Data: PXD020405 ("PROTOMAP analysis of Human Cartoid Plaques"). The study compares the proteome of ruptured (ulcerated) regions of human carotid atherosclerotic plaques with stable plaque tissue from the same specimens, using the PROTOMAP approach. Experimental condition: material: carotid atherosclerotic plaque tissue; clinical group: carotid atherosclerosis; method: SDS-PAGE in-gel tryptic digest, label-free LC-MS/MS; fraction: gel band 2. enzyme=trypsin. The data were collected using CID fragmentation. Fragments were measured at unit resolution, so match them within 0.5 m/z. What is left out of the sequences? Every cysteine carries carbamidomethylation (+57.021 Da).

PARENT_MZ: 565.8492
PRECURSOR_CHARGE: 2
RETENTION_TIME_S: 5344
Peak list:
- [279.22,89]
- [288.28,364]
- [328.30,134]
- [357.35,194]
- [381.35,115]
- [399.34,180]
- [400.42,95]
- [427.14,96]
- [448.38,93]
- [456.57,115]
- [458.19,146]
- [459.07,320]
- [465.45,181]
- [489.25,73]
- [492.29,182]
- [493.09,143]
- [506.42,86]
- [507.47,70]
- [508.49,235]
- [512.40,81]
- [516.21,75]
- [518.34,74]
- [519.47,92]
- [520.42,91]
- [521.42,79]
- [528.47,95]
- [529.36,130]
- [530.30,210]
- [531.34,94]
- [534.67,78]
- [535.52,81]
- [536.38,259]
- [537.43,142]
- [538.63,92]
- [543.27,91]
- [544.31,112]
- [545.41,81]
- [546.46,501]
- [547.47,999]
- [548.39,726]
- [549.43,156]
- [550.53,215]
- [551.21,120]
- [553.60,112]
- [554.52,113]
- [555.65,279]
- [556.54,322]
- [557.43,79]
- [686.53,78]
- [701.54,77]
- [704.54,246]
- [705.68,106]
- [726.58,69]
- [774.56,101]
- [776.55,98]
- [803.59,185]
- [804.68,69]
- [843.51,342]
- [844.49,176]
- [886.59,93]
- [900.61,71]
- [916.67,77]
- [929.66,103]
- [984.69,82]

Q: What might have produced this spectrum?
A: DVIVHPLPLK (very high, 99%)

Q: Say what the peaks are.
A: 328.30: b3, 357.35: y3, 399.34: a4, 427.14: b4, 459.07: y8++, 508.49: y9++, 546.46: b5-H2O, 556.54: precursor-H2O++, 686.53: y6-H2O, 704.54: y6, 705.68: y6 13C, 774.56: b7, 803.59: y7, 804.68: y7 13C, 916.67: y8, 984.69: b9

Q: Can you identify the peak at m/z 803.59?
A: The peak at m/z 803.59 comes from y7, that is, the last 7 residues (VHPLPLK), charge 1+.